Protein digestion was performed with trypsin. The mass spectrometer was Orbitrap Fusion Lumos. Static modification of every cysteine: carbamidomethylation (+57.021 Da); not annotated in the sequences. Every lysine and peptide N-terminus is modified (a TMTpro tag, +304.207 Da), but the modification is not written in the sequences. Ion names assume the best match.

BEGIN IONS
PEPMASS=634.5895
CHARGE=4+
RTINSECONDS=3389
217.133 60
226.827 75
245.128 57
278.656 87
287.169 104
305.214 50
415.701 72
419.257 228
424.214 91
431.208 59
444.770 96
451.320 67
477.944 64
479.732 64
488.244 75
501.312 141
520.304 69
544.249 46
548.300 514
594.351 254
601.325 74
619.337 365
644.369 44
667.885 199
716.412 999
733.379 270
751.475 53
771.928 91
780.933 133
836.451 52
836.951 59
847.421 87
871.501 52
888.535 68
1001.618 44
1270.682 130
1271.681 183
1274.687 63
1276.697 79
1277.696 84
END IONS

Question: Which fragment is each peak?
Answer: 751.48: y4 | 888.54: y5 | 444.77: y5^2 | 1001.62: y6 | 501.31: y6^2 | 594.35: y7^2 | 667.89: y8^2 | 716.41: y9^2 | 477.94: y9^3 | 780.93: y10^2 | 419.26: b1 | 548.30: b2 | 619.34: b3 | 733.38: b4 | 847.42: b5 | 871.50: y5-NH3 | 771.93: y10-H2O^2 | 836.45: y11-NH3^2 | 601.33: b3-H2O | 520.30: a2 | 217.13: internal PF-CO | 245.13: internal PF | 431.21: internal PFW | 305.21: cleaved tag | 836.95: y11-NH3^2 13C

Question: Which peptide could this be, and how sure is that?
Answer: NEANNQEPFWLHSGKR (confident)

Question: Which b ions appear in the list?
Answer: b1, b2, b3, b4 and b5.